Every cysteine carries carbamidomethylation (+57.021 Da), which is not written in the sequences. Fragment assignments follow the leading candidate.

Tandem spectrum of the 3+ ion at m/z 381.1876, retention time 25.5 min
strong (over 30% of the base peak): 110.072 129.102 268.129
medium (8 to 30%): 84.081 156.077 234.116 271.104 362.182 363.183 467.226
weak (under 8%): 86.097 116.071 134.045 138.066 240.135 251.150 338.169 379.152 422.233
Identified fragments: 84.081 imm(K-NH3); 110.072 imm(H); 134.045 y(1); 234.116 y(4)^2+; 271.104 y(2); 338.169 b(6)^2+; 467.226 y(4)
Top hit: SKKSEDPVHD (0.90)
Elemental formula: C47H76N14O19
Theoretical neutral mass: 1140.5411 Da
Intensity explained: 54%
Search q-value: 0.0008
Protein match: Lipoprotein signal peptidase (lspA, Q88Q91)
Organism: Pseudomonas putida
Order not shown by the fragments: S1-D6, P7-V8

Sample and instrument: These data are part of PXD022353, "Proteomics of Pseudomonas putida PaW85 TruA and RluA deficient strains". Source species: Pseudomonas putida KT2440. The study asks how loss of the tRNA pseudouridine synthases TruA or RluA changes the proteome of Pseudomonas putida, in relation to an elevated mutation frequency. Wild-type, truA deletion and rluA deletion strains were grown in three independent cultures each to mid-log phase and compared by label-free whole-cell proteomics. Experimental condition: strain: PaW85 (KT2440 isogenic); material: whole cells; genotype: truA deletion; medium: M9 glucose + casamino acids; time: mid-log phase. Digestion enzyme: trypsin. The measurements were made on LTQ Orbitrap XL.